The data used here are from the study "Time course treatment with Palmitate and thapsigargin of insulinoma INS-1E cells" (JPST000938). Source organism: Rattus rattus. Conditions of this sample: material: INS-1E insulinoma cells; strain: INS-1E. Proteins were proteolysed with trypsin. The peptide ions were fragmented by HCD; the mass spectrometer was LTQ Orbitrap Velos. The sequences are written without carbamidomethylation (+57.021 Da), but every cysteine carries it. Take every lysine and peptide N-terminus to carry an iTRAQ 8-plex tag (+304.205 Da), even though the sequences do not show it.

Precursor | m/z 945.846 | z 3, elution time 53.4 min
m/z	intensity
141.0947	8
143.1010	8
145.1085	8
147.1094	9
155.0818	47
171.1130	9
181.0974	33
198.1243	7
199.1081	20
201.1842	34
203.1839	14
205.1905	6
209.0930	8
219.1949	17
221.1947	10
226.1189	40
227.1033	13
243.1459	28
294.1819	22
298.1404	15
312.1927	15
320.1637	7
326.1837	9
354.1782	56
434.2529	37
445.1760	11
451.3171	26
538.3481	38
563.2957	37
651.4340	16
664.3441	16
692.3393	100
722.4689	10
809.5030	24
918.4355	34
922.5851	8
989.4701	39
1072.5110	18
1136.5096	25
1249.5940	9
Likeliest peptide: EEEPEAM[Oxidation]LPGAQPTLISAISK, probability 99%
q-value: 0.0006
Source protein: Fatty acid synthase (Fasn, P12785)
Precursor neutral mass: 2834.516 Da
Stretches of unproven order: P4-E5, P9-L15
Fragment ions: 155.0818 [internal PG] | 171.1130 [internal PT-CO] | 181.0974 [internal PT-H2O] | 198.1243 [internal QP-CO] | 199.1081 [internal PT] | 209.0930 [internal EP-H2O] | 226.1189 [internal QP] | 227.1033 [internal EP] | 294.1819 [internal PTL-H2O] | 298.1404 [internal PEA] | 312.1927 [internal PTL] | 354.1782 [internal PGAQ] | 434.2529 [b1] | 445.1760 [internal PEAM[Oxidation]] | 451.3171 [y1] | 538.3481 [y2] | 563.2957 [b2] | 651.4340 [y3] | 664.3441 [a3] | 692.3393 [b3] | 722.4689 [y4] | 809.5030 [y5] | 918.4355 [b5] | 922.5851 [y6] | 989.4701 [b6] | 1072.5110 [b7-CH4SO] | 1136.5096 [b7] | 1249.5940 [b8]